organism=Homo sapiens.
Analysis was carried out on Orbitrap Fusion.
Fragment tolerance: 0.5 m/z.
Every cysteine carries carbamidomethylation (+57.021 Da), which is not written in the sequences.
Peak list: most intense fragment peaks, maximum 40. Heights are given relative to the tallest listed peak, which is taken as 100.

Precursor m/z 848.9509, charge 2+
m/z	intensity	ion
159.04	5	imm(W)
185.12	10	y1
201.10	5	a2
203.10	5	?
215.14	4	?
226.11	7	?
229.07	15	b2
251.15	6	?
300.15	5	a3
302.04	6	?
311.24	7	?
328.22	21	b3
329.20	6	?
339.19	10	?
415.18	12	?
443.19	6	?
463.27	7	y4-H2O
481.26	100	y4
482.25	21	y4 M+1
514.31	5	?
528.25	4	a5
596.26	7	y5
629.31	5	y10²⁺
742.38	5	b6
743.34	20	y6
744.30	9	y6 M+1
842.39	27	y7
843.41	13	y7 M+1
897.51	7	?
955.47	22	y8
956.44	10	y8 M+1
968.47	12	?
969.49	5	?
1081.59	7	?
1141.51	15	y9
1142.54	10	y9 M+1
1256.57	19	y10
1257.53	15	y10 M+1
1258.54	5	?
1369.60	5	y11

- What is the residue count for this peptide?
  Number of residues: 14.

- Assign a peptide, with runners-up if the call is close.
  IDVIDWLVFDPAQR(+10) - 99%

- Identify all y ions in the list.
  y1, y4, y5, y6, y7, y8, y9, y10 and y11.

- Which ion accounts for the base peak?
  Ion y4 is the peak at m/z 481.26: the last 4 residues (PAQR), charge 1+.

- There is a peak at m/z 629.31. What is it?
  m/z 629.31 is identified as y10²⁺, representing the last 10 residues (DWLVFDPAQR), charge 2+.

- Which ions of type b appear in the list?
  b2, b3 and b6.